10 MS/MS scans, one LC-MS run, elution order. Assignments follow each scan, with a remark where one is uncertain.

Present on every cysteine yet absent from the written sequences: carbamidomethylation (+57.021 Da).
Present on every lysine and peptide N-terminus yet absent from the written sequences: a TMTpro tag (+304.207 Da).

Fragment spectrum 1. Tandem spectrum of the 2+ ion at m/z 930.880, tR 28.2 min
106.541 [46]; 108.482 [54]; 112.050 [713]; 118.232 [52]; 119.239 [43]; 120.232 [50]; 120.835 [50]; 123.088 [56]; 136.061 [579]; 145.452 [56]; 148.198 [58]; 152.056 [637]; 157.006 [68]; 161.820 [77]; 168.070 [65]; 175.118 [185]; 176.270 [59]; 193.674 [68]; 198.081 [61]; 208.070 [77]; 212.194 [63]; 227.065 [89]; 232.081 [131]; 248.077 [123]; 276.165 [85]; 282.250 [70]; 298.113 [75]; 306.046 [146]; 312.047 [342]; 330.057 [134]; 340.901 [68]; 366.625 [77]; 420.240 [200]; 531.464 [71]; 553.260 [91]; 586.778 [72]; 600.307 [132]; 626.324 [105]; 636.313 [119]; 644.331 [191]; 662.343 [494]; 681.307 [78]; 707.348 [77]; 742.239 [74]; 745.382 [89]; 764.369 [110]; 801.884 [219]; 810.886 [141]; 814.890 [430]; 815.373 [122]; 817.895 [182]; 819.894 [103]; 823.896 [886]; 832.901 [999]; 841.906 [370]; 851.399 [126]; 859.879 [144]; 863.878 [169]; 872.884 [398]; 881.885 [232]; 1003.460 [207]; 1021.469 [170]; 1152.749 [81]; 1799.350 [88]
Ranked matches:
* DSEAGSS(+79.97)T(+79.97)PTTSTR (low)
* DSEAGSS(+79.97)TPTTS(+79.97)TR (very low)
* DSEAGSS(+79.97)TPT(+79.97)TSTR (very low)
* DSEAGSS(+79.97)TPTT(+79.97)STR (very low)
Fragment ions (top candidate): 662.343 is y6; 881.885 is p-H3PO4(2+); 420.240 is b1; 644.331 is y6-H2O; 175.118 is y1; 851.399 is b6; 636.313 is b3; 764.369 is b5; 745.382 is y7-H3PO4; 276.165 is y2; 707.348 is b4

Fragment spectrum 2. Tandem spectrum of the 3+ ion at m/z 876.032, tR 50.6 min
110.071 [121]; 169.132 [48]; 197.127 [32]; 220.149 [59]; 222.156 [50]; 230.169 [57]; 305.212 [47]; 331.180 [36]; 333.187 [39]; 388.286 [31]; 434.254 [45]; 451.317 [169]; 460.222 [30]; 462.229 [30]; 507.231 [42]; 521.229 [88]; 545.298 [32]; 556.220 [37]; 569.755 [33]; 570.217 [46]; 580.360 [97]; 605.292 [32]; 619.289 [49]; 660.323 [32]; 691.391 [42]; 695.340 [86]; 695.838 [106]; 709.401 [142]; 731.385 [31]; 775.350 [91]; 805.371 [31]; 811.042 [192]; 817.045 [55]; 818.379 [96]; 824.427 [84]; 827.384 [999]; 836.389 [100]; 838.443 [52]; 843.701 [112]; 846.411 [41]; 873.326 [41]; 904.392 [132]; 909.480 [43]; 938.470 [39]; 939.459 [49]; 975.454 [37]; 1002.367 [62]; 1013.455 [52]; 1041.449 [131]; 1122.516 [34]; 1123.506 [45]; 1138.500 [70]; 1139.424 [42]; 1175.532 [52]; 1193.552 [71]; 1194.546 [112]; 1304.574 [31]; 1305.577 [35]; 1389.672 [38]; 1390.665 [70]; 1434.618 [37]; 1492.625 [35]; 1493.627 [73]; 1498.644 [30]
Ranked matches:
* GNS(+79.97)DDEHPVAS(+79.97)DNDEEK (fairly high)
Fragment ions: 451.317 is y1; 709.401 is y3; 904.392 is b6-H3PO4; 1041.449 is b7-H3PO4; 110.071 is H immonium; 695.838 is y10-H3PO4(2+) isotope; 580.360 is y2; 775.350 is b5-H3PO4; 521.229 is b7-H3PO4(2+); 695.340 is y10-H3PO4(2+); 824.427 is y4; 1193.552 is y8-H3PO4; 1138.500 is b8-H3PO4; 1002.367 is b6; 619.289 is b9-H3PO4(2+); 305.212 is whole tag; 570.217 is b7(2+); 1139.424 is b7; 691.391 is y3-H2O; 873.326 is b5; 938.470 is y5; 1389.672 is y10-H3PO4; 1122.516 is y7-H3PO4; 569.755 is b8-H3PO4(2+); 660.323 is b4-H3PO4; 545.298 is b3-H3PO4

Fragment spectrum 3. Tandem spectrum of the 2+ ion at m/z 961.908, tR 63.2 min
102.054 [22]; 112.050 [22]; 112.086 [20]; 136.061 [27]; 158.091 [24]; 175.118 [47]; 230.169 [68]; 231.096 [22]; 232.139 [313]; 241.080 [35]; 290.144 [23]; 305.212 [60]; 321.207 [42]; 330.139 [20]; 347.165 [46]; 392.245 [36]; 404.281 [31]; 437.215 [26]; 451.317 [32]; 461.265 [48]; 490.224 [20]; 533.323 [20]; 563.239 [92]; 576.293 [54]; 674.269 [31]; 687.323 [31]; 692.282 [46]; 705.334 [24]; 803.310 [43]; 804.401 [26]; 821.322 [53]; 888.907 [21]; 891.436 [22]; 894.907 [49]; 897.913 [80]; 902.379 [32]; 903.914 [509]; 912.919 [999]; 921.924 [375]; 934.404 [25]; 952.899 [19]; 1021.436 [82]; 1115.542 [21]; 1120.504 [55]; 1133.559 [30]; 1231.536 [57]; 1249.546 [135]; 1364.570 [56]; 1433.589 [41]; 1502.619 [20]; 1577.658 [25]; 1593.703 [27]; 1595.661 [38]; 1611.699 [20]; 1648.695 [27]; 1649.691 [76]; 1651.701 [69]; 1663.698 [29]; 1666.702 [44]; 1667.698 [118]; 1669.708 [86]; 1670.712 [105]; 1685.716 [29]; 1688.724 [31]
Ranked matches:
* SS(+79.97)DEVSLEESEDGR (high)
Fragment ions: 912.919 is p-H3PO4(2+); 232.139 is y2; 1249.546 is y11; 563.239 is y5; 1021.436 is y9; 305.212 is whole tag; 1231.536 is b8; 1364.570 is y12; 1120.504 is y10; 576.293 is b3-H3PO4; 821.322 is y7; 461.265 is b2-H3PO4; 175.118 is y1; 692.282 is y6; 347.165 is y3; 803.310 is b4; 1433.589 is y13-H3PO4; 392.245 is b1; 902.379 is b5; 674.269 is b3; 1133.559 is b8-H3PO4; 1593.703 is b12-H3PO4; 804.401 is b5-H3PO4; 934.404 is y8; 158.091 is y1-NH3; 705.334 is b4-H3PO4; 102.054 is E immonium; 891.436 is b6-H3PO4; 112.086 is R-NH3 immonium; 330.139 is y3-NH3; 952.899 is p-H2O(2+)

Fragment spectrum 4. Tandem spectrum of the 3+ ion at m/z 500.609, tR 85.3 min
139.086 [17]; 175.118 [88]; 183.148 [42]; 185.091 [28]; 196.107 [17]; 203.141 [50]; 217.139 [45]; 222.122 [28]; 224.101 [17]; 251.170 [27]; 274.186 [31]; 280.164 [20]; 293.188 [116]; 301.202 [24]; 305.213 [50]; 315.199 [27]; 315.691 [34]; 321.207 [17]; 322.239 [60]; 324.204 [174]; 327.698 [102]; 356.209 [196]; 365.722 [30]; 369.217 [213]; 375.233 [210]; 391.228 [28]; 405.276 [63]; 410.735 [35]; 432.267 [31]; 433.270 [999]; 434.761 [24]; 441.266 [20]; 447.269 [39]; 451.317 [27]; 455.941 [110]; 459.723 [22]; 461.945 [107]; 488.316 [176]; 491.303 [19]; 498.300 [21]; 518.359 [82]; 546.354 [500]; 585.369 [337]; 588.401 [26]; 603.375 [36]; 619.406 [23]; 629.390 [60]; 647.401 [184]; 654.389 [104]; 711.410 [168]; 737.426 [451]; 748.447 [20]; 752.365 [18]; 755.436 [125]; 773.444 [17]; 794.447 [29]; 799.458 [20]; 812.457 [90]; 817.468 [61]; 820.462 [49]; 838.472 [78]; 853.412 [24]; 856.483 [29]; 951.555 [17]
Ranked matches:
* QITTS(+79.97)PITVR (high)
Fragment ions: 433.270 is b1; 546.354 is b2; 585.369 is y5; 375.233 is y3; 647.401 is b3; 488.316 is y4; 755.436 is y7-H3PO4; 293.188 is y5(2+); 654.389 is y6-H3PO4; 327.698 is y6-H3PO4(2+); 175.118 is y1; 518.359 is a2; 405.276 is a1; 817.468 is b5-H3PO4; 629.390 is b3-H2O; 305.213 is whole tag; 274.186 is y2; 856.483 is y8-H3PO4; 853.412 is y7; 619.406 is a3; 748.447 is b4; 752.365 is y6

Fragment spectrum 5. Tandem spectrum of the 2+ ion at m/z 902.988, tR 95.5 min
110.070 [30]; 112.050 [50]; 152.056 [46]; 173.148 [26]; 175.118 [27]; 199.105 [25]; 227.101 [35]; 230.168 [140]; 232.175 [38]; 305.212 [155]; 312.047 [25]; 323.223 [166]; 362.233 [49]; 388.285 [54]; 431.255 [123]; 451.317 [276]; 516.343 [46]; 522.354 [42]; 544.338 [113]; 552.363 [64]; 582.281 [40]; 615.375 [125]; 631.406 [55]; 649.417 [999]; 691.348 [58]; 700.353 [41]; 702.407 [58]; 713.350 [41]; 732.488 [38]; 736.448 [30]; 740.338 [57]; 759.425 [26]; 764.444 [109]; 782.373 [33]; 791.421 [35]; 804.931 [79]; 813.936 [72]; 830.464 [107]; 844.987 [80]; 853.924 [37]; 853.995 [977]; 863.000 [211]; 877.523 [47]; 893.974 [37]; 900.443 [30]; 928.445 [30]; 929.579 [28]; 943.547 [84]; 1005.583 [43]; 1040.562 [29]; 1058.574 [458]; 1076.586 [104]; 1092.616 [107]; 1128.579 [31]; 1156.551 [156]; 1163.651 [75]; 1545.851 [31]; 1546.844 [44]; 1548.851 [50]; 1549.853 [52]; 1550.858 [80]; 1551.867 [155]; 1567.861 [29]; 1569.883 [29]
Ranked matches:
* GS(+79.97)LASGALDPTK (high)
Fragment ions: 649.417 is y3; 853.995 is p-H3PO4(2+); 1058.574 is b9-H3PO4; 451.317 is y1; 1156.551 is b9; 305.212 is whole tag; 615.375 is b4-H3PO4; 431.255 is b2-H3PO4; 544.338 is b3-H3PO4; 764.444 is y4; 830.464 is b7-H3PO4; 1092.616 is y8; 943.547 is b8-H3PO4; 1163.651 is y9; 552.363 is y2; 702.407 is b5-H3PO4; 631.406 is y3-H2O; 362.233 is b1; 877.523 is y5; 1005.583 is y7; 713.350 is b4; 893.974 is p-H2O(2+); 782.373 is b5-H2O; 900.443 is a7; 928.445 is b7; 759.425 is b6-H3PO4; 199.105 is internal PT

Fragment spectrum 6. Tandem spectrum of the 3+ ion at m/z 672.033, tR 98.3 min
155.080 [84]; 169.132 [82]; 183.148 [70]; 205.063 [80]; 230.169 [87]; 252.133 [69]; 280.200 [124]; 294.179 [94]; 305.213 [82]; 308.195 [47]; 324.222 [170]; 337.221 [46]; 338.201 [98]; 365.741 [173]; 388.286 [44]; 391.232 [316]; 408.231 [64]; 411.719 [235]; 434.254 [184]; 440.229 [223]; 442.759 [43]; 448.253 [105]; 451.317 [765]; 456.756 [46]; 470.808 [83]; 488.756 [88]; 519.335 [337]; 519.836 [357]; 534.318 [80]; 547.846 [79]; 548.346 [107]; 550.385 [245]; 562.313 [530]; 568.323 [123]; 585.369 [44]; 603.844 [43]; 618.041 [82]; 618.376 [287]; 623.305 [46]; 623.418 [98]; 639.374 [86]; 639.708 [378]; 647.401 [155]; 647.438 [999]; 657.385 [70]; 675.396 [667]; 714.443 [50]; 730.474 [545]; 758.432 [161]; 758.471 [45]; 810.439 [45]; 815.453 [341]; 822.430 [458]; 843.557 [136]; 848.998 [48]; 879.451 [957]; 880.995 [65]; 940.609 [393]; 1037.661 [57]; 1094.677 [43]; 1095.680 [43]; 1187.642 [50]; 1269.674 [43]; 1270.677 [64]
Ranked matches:
* EQIM(+15.99)GPPIT(+79.97)PVK (high)
Fragment ions: 647.438 is y3; 879.451 is b5; 451.317 is y1; 675.396 is b3; 730.474 is y4-H3PO4; 562.313 is b2; 822.430 is b4; 940.609 is y6-H3PO4; 519.836 is y7-H3PO4(2+) isotope; 815.453 is b5-CH4SO; 519.335 is y7-H3PO4(2+); 550.385 is y2; 434.254 is b1; 365.741 is y4-H3PO4(2+); 324.222 is y3(2+); 758.432 is b4-CH4SO; 647.401 is a3; 843.557 is y5-H3PO4; 568.323 is y7(2+); 548.346 is y8-H3PO4(2+) isotope; 639.374 is p-H3PO4(3+); 155.080 is internal GP; 470.808 is y6-H3PO4(2+); 305.213 is whole tag; 205.063 is internal M(+15.99)G; 534.318 is a2; 547.846 is y8-H3PO4(2+); 657.385 is b3-H2O; 252.133 is internal GPP; 1270.677 is b9-H3PO4 isotope; 1037.661 is y7-H3PO4; 308.195 is internal PPI; 810.439 is y4-H2O; 1095.680 is y8-H3PO4 isotope; 1094.677 is y8-H3PO4; 1269.674 is b9-H3PO4

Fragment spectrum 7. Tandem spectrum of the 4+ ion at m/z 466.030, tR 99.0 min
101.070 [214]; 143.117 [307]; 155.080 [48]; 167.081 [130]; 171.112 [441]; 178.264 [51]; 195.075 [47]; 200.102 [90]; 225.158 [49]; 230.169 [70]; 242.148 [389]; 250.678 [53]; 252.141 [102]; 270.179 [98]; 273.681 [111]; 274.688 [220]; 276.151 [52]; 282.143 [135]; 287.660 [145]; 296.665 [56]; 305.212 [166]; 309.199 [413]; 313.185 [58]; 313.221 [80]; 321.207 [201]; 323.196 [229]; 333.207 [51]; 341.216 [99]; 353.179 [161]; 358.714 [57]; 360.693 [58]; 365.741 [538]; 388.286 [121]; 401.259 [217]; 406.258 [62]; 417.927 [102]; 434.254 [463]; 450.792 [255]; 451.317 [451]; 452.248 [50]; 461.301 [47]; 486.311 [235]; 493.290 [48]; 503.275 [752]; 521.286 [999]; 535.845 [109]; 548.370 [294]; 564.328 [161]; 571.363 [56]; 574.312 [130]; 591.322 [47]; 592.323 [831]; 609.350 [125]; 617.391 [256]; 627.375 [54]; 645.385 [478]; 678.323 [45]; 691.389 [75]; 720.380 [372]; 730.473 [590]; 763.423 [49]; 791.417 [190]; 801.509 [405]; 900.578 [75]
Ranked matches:
* ESAQAVAVALS(-18.01)PK (fairly high)
Fragment ions: 521.286 is b2; 592.323 is b3; 503.275 is b2-H2O; 730.473 is y4; 365.741 is y4(2+); 434.254 is b1; 451.317 is y1; 171.112 is internal AV; 309.199 is y3(2+); 801.509 is y5; 242.148 is internal AVA; 720.380 is b4; 143.117 is internal AV-CO; 548.370 is y2; 617.391 is y3; 450.792 is y6(2+); 486.311 is y7(2+); 274.688 is y2(2+); 401.259 is y5(2+); 101.070 is Q immonium; 791.417 is b5; 305.212 is whole tag; 564.328 is a3; 167.081 is internal S(-18.01)P; 574.312 is b3-H2O; 535.845 is y8(2+); 341.216 is internal AVAV; 270.179 is internal VAV; 200.102 is internal AQ; 900.578 is y6; 406.258 is a1; 571.363 is y9(2+); 763.423 is a5; 493.290 is a2

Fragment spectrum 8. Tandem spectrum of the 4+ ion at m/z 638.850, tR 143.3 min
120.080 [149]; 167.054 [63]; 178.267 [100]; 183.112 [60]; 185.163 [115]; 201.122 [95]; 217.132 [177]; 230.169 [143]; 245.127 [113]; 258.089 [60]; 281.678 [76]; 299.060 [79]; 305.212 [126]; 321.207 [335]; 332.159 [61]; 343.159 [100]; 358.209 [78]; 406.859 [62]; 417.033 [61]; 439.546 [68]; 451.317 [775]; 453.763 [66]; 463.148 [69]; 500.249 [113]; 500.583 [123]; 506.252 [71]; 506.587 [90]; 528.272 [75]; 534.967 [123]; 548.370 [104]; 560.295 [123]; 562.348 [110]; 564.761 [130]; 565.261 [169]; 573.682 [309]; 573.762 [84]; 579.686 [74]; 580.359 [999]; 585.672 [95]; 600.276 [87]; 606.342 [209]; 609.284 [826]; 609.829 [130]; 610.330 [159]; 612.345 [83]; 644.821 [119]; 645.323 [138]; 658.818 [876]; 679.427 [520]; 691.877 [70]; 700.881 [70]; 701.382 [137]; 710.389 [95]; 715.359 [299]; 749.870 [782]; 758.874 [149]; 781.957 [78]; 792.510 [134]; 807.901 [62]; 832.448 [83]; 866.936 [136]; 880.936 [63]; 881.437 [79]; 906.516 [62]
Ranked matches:
* RASSCS(+79.97)LAVISPFLVEK (low)
* RASS(+79.97)CSLAVISPFLVEK (very low)
* RAS(+79.97)SCSLAVISPFLVEK (very low)
Fragment ions (top candidate): 580.359 is y2; 658.818 is b9(2+); 609.284 is b8(2+); 749.870 is b11-H2O(2+); 451.317 is y1; 679.427 is y3; 715.359 is b10(2+); 217.132 is internal PF-CO; 565.261 is b7-H2O(2+) isotope; 610.330 is b9-H3PO4(2+) isotope; 758.874 is b11(2+); 120.080 is F immonium; 792.510 is y4; 609.829 is b9-H3PO4(2+); 564.761 is b7-H2O(2+); 305.212 is whole tag; 560.295 is b8-H3PO4(2+); 245.127 is internal PF; 562.348 is y2-H2O; 201.122 is internal IS; 600.276 is b8-H2O(2+); 573.762 is b7(2+); 881.437 is b13(2+) isotope; 358.209 is internal PFL; 281.678 is y2-H2O(2+); 880.936 is b13(2+); 332.159 is internal SPF; 183.112 is internal IS-H2O

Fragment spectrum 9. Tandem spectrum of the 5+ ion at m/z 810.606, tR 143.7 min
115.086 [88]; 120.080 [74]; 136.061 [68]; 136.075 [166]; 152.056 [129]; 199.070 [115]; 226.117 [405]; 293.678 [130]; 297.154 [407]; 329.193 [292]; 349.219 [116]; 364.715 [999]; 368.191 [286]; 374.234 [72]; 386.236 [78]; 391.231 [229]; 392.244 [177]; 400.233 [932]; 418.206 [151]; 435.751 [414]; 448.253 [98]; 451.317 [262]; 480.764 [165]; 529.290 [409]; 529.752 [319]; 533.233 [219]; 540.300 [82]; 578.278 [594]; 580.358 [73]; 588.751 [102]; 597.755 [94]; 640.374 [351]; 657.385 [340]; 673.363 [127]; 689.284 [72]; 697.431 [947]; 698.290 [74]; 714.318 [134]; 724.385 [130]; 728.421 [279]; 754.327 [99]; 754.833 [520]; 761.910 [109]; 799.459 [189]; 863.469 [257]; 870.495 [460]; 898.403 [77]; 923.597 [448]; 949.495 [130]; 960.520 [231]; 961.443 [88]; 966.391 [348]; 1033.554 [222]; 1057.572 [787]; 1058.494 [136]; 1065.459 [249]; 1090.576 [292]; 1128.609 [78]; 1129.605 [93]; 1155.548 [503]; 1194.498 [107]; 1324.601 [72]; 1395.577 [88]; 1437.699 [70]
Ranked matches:
* SPPAAAAYGPPLTPQPS(+79.97)PLSELPQAAPPPGS(+79.97)PTLPGR (low)
* SPPAAAAYGPPLT(+79.97)PQPSPLSELPQAAPPPGS(+79.97)PTLPGR (very low)
* SPPAAAAYGPPLTPQPSPLS(+79.97)ELPQAAPPPGS(+79.97)PTLPGR (very low)
Fragment ions (top candidate): 1057.572 is y11-H3PO4; 578.278 is y11(2+); 1155.548 is y11; 870.495 is b7; 529.290 is y11-H3PO4(2+); 297.154 is internal PQA; 640.374 is y6; 657.385 is b4; 529.752 is y10(2+); 1090.576 is b9; 329.193 is y3; 368.191 is internal PQAA; 728.421 is b5; 863.469 is y9-H3PO4; 960.520 is y10-H3PO4; 1033.554 is b8; 799.459 is b6; 392.244 is b1; 136.075 is Y immonium; 480.764 is y10-H3PO4(2+); 1058.494 is y10; 1129.605 is y12-H3PO4 isotope; 961.443 is y9; 540.300 is internal PLSEL; 1128.609 is y12-H3PO4

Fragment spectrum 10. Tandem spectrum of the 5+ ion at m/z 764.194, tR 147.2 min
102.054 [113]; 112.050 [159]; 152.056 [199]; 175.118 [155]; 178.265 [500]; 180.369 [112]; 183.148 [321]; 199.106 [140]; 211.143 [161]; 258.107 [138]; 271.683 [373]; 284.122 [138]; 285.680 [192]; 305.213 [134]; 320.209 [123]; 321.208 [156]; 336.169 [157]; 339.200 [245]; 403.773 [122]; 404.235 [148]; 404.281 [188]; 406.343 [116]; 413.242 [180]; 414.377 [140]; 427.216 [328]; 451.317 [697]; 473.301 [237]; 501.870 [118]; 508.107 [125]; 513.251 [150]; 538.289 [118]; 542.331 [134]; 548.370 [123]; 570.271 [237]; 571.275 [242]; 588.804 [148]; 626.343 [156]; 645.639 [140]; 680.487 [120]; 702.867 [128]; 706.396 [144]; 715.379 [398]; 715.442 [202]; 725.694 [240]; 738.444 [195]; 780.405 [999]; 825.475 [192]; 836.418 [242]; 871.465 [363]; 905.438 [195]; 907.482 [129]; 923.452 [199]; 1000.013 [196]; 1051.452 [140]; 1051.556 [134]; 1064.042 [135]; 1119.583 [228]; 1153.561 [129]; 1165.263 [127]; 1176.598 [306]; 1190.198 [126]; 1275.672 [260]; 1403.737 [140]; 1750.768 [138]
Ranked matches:
* VS(+79.97)PPASPTLDVELGAGEAPLQGAVGPELPLGGSHGR (fairly high)
Fragment ions: 780.405 is y8; 871.465 is y18(2+); 427.216 is internal PTLD; 1176.598 is y12; 1275.672 is y13; 339.200 is internal PLQ; 571.275 is b2; 836.418 is b5; 570.271 is y6; 473.301 is b2-H3PO4; 1119.583 is y11; 923.452 is b6; 1000.013 is y21(2+); 905.438 is b6-H2O; 738.444 is b5-H3PO4; 825.475 is b6-H3PO4; 404.281 is b1; 175.118 is y1; 513.251 is y5; 588.804 is y12(2+); 1403.737 is y15; 284.122 is internal GPE; 258.107 is internal AGE; 1064.042 is y23(2+); 305.213 is whole tag; 102.054 is E immonium

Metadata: Phosphoproteomics runs (pSer/pThr/pTyr) of TMT-labelled multiplexed samples, acquired in several TMT batches, each fractionated before LC-MS. Recorded for this sample: fraction: 1. The peptides come from proteins digested with trypsin. Fragmentation by HCD.